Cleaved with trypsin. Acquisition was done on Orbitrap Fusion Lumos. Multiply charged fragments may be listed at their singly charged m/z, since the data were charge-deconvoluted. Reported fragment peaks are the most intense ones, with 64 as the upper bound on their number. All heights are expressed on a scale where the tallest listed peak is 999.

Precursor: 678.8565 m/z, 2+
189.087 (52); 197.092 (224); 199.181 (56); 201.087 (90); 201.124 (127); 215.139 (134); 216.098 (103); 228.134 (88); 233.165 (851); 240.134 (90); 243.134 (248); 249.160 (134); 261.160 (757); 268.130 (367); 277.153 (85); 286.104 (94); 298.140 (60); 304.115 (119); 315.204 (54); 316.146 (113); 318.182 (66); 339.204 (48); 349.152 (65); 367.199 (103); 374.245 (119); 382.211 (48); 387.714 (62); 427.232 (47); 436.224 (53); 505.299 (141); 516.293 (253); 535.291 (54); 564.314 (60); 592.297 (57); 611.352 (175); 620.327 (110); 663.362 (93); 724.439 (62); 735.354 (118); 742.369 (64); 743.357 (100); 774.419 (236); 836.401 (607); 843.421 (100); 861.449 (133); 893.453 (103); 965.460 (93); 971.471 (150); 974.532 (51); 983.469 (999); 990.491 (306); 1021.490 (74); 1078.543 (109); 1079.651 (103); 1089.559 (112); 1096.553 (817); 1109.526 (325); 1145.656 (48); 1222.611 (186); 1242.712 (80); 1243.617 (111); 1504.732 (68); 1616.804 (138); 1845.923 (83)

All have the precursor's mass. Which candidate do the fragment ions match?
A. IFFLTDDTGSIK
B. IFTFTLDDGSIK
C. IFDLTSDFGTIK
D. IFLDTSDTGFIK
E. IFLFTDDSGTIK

Answer: E

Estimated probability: 99%
Labelled peaks: int(TI) at 215.139 | a2 at 233.165 | b2 at 261.160 | b3 at 374.245 | y5 at 505.299 | y6 at 620.327 | y7 at 735.354 | y8 at 836.401 | y9-H2O at 965.460 | y9 at 983.469 | y10-H2O at 1078.543 | y10 at 1096.553 | y11 at 1243.617